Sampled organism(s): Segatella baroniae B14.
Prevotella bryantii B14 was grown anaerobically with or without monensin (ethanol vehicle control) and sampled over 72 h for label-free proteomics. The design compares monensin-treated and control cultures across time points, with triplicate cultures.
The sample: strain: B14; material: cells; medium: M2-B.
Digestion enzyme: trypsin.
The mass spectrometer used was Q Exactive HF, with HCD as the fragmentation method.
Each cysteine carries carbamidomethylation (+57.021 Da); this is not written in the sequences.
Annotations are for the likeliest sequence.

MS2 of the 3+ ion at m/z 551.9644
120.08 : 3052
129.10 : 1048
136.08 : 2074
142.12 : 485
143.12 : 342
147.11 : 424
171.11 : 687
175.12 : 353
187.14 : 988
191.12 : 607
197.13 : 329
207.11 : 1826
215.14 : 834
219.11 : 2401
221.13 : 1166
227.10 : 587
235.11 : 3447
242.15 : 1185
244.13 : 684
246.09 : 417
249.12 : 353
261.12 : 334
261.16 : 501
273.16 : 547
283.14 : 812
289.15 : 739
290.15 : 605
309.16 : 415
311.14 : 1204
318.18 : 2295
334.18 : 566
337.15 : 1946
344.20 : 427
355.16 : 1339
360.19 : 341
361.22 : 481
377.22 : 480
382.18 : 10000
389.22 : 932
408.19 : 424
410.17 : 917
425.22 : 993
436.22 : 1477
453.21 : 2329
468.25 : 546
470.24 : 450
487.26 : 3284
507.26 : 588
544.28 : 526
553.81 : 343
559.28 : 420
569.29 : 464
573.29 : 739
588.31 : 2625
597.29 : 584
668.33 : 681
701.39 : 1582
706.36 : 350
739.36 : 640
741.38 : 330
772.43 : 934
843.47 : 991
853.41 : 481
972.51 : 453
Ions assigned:
175.12,y1 +R
487.26,y4 +PNT
244.13,y4(2+)
588.31,y5 +T
701.39,y6 +I
772.43,y7 +A
843.47,y8 +A
972.51,y9 +E
215.14,b2 +IT
569.29,b5 +PEQ
470.24,y4-NH3
197.13,b2-H2O
187.14,a2
Peptide call: ITPEQLEAAITPNTR, probability 99%
Molecular formula: C71H120N20O25; Intensity explained: 20%; Bond coverage: 9 of 14; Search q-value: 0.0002; Source protein: Aminotransferase (PBR_1101, D8E011); Protein's organism: Segatella baroniae; Neutral mass: 1652.871 Da; Order not fixed by the main ion series: I1-T2, P3-Q5, P12-T14